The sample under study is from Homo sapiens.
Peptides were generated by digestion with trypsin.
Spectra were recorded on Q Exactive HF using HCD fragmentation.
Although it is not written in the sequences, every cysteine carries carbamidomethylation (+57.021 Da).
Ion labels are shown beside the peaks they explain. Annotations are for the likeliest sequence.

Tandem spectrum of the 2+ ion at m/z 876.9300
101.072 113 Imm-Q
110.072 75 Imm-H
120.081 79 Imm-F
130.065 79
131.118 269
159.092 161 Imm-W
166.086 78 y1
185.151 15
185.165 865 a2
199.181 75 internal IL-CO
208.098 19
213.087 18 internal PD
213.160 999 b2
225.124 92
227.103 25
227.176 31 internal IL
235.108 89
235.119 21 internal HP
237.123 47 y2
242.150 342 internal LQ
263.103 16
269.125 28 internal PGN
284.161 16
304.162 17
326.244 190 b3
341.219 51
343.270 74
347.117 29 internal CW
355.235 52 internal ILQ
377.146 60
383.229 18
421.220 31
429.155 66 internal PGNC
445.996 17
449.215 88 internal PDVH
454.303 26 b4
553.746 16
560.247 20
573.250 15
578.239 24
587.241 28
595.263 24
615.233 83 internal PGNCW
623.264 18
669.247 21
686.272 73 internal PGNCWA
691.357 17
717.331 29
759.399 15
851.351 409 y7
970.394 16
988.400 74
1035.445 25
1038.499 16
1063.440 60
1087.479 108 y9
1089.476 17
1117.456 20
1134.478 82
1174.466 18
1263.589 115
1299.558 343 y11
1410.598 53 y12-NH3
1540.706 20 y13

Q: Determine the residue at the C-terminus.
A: The residue is phenylalanine (F).

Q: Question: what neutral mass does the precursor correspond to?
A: Neutral mass: 1751.845 Da; formula: (m/z − 1.00728) × 2.

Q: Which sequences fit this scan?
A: VILQPDVHPGNCWAF
Posterior probability: 0.99

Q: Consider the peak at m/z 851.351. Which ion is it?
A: The peak at m/z 851.351 belongs to y7, i.e. the last 7 residues (PGNCWAF), charge 1+.

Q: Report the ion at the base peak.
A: For m/z 213.160, the assignment is b2: the first 2 residues (VI), charge 1+.

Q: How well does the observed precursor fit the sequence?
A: By calculation the m/z is 876.9300, which means an error of 0.0 ppm.